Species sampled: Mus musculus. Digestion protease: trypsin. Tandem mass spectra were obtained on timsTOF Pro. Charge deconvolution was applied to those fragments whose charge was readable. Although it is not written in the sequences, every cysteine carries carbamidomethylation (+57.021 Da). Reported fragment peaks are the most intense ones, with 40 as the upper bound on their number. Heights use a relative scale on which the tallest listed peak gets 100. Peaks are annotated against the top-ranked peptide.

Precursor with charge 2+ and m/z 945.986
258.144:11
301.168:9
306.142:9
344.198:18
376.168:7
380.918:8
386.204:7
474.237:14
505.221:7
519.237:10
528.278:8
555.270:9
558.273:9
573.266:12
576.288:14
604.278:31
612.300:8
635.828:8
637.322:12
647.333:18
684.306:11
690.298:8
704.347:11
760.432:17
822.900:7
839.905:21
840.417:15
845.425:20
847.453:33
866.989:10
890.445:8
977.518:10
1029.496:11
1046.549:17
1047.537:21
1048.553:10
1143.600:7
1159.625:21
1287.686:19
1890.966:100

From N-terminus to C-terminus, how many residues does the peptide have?
Number of residues: 16.

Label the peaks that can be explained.
258.144  y2-NH3
344.198  b3
386.204  y3-H2O
519.237  y4
576.288  a5
604.278  b5
635.828  y11-NH3²⁺
647.333  y5
839.905  y14²⁺
845.425  b7
847.453  y7
1046.549  y9
1159.625  y10
1287.686  y11
1890.966  precursor

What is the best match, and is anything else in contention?
LVMMEQIAQSLKDEQK, 0.99

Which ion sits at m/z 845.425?
The ion b7 accounts for m/z 845.425: the first 7 residues (LVMMEQI), charge 1+.

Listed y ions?
y4, y5, y7, y9, y10, y11 and y14.

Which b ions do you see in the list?
b3, b5 and b7.